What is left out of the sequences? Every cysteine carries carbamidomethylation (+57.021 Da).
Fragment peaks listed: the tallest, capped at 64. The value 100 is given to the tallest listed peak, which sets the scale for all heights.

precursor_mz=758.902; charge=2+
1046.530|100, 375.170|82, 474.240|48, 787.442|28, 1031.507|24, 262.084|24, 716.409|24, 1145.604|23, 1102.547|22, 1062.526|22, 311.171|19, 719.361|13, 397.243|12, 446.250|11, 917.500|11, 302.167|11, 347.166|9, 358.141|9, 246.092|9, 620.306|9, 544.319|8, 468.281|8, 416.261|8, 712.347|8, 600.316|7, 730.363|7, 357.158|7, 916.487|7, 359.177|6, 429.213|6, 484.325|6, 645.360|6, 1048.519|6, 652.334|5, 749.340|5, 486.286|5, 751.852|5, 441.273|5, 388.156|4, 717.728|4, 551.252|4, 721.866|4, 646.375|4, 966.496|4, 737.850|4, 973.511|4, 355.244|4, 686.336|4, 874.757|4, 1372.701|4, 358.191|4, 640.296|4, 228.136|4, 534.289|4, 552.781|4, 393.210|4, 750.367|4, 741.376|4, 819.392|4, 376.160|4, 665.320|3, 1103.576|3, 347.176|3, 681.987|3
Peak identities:
* 416.261 = y4
* 544.319 = y5 +Q
* 645.360 = y6 +T
* 716.409 = y7 +A
* 787.442 = y8 +A
* 916.487 = y9 +E
* 1031.507 = y10 +D
* 1102.547 = y11 +A
* 302.167 = b3 +TLS
* 486.286 = b5 +LA
* 730.363 = b7 +DE
* 397.243 = b4-H2O
* 468.281 = b5-H2O
* 712.347 = b7-H2O
Possible identities: {"TLSLADEAATQALGR": "very high"}
Modifications: none | Chemical formula: C63H109N19O24 | Matched intensity: 24% | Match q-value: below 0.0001 | From protein: tRNA threonylcarbamoyladenosine biosynthesis protein TsaE (CCNA_03648, A0A0H3CDN3) | Residues: 3-17 | Species: Caulobacter vibrioides | Neutral mass: 1515.789 Da

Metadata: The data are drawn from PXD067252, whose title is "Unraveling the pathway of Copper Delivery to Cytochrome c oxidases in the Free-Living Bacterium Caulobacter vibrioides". Material from Caulobacter vibrioides NA1000 was analysed. Recorded for this sample: strain: NA1000; material: whole cells. enzyme=trypsin. Tandem mass spectra were obtained on timsTOF Pro.